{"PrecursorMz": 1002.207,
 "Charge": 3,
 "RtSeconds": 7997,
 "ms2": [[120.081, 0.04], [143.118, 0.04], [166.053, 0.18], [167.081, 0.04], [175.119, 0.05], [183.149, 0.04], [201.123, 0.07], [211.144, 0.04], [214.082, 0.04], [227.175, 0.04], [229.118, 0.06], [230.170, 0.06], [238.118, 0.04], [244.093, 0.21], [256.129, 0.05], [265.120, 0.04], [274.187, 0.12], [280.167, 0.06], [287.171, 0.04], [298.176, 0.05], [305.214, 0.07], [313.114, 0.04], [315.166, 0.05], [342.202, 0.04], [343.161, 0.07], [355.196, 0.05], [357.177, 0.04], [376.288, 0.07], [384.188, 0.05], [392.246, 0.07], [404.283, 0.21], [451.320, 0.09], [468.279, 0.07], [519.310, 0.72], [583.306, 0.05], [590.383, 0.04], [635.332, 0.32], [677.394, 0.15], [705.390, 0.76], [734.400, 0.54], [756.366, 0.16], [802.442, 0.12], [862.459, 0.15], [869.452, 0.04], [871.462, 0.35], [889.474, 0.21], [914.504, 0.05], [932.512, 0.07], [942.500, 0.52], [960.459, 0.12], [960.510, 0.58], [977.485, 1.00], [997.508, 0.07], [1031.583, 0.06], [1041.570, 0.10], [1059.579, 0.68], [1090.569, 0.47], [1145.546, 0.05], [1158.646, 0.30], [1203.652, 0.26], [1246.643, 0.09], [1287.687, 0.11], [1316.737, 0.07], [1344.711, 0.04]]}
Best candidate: (tmtpro)-SENVQDLLLLDVTPLSLGIETAGGVM(ox)
Reliability: 80%
Close rivals: (tmtpro)-SENVQDLLLLDVTP(ox)LSLGIETAGGVM, probability 5%
The fragments leave the site open.
Labelled peaks (first sequence):
y1	166.053
y2-CH4SO	201.123
y2	265.120
int VTP-H2O	280.167
int VTP	298.176
intact tag	305.214
y4-CH4SO	315.166
int DLL	342.202
int ENV	343.161
int QDL	357.177
b1	392.246
int PLSLG	468.279
b3	635.332
b4	734.400
b5	862.459
b6-NH3	960.459
b6	977.485
b7	1090.569
b8	1203.652
b9	1316.737

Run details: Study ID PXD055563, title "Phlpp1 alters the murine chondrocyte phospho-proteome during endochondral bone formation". Sample source (organism): Mus musculus. Sample details: material: chondrocytes; extract: total protein (unenriched); fraction: 04. Proteins were subjected to digestion with trypsin. Acquired on Orbitrap Fusion Lumos.